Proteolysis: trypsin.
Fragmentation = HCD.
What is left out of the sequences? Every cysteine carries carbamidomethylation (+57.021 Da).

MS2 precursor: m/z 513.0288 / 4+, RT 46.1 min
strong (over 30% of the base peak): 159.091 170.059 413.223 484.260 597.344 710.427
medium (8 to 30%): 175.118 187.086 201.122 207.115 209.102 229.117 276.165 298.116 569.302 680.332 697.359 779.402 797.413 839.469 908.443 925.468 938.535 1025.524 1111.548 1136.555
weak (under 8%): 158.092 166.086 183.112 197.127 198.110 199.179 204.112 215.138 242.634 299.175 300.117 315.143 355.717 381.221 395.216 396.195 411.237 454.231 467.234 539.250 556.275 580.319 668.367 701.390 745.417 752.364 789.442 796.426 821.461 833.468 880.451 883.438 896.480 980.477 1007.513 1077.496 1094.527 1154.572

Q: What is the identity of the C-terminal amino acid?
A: It is arginine (R).

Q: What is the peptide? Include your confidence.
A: WQLRPSDVEVELLAHTR
Posterior probability: 0.99

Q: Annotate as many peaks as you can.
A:
y1: 175.118
y2: 276.165
y3: 413.223
y3++: 207.115
y4: 484.260
y4++: 242.634
y5: 597.344
y5++: 299.175
y6: 710.427
y6++: 355.717
y7: 839.469
y8: 938.535
b2: 315.143
b7: 883.438
b9: 1111.548
b9++: 556.275
y1-NH3: 158.092
y3-H2O: 395.216
y3-NH3: 396.195
y3-H2O++: 198.110
y4-NH3: 467.234
y5-NH3: 580.319
y7-H2O: 821.461
y7-H2O++: 411.237
b2-NH3: 298.116
b9-NH3: 1094.527
internal VE-CO: 201.122
internal AH: 209.102
internal VE: 229.117
internal PSD: 300.117
imm W: 159.091